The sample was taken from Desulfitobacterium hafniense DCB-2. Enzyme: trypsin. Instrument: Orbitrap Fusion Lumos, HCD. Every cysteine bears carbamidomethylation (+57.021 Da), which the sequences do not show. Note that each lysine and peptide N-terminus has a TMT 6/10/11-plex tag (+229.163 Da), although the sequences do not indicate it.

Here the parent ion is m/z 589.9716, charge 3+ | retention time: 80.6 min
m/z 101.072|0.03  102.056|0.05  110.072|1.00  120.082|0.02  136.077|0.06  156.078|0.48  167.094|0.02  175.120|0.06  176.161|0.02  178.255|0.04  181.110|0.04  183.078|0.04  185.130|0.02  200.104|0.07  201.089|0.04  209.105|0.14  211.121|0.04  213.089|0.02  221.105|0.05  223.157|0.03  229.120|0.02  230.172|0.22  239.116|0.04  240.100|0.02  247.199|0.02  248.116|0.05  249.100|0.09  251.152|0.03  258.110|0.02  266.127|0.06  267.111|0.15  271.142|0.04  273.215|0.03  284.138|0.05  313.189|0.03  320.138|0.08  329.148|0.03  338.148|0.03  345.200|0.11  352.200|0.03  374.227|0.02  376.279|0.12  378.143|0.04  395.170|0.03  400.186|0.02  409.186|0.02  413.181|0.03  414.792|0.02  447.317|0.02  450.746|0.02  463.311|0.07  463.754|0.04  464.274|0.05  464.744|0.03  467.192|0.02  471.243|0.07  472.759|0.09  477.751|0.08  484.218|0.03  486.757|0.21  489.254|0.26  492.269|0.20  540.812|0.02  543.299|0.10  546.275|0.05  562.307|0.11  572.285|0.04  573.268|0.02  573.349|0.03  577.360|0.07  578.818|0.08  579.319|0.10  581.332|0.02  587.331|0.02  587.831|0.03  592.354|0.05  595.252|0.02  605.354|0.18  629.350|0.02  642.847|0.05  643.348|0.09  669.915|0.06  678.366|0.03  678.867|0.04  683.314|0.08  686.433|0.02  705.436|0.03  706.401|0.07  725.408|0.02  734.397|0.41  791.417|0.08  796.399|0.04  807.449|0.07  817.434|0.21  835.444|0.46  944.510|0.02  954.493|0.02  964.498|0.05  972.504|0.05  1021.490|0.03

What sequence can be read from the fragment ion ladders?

Since the precursor at m/z 589.9716 has charge 3+, its neutral mass is 1766.893 Da.

y ions in order from the C-terminus, measured from water plus a proton (19.018):
y1 156.078: +137.060 = H
y2 284.138: +128.060 = Q
y3 413.181: +129.043 = E
y4 484.218: +71.037 = A
y6 683.314: +199.096 = tentatively A + Q, order unknown
y7 796.399: +113.085 = L/I
Final y -> MH+: 971.50 = an unassigned stretch

b ions, from the N-terminus, starting at a proton (1.007):
b1 345.200: +344.193 = D with the terminal +229.16
b2 492.269: +147.069 = F
b3 605.354: +113.085 = L/I
b4 734.397: +129.043 = E
b5 835.444: +101.047 = T
b6 972.504: +137.060 = H

Partial sequence: DFLETHL[199.096 Da]AEQH. Read L as L or I.

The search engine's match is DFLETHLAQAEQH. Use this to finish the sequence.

199.096 Da is AQ, whose residues add up to 199.096.
Peptide mass: 1766.879 Da (calculated).

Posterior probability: 99%
Explained peaks: 101.072 (imm(Q)), 102.056 (imm(E)), 110.072 (imm(H)), 120.082 (imm(F)), 156.078 (y1), 183.078 (internal AE-H2O), 185.130 (internal LA), 200.104 (internal AQ), 201.089 (internal AE), 211.121 (internal TH-CO), 221.105 (internal TH-H2O), 223.157 (internal HL-CO), 230.172 (intact tag), 239.116 (internal TH), 240.100 (internal EQ-H2O), 251.152 (internal HL), 258.110 (internal EQ), 266.127 (y2-H2O), 267.111 (y2-NH3), 271.142 (internal AQA), 284.138 (y2), 313.189 (internal LAQ), 329.148 (internal QAE), 345.200 (b1), 352.200 (internal THL), 395.170 (y3-H2O), 400.186 (internal AQAE), 413.181 (y3), 464.274 (a2), 467.192 (y4-NH3), 477.751 (b6-H2O(2+)), 484.218 (y4), 486.757 (b6(2+)), 492.269 (b2), 543.299 (b7(2+)), 577.360 (a3), 578.818 (b8(2+)), 579.319 (b8(2+)+i), 595.252 (y5-NH3), 605.354 (b3), 642.847 (b9(2+)), 678.366 (b10(2+)), 678.867 (b10(2+)+i), 683.314 (y6), 706.401 (a4), 734.397 (b4), 796.399 (y7), 807.449 (a5), 817.434 (b5-H2O), 835.444 (b5), 944.510 (a6), 954.493 (b6-H2O), 972.504 (b6)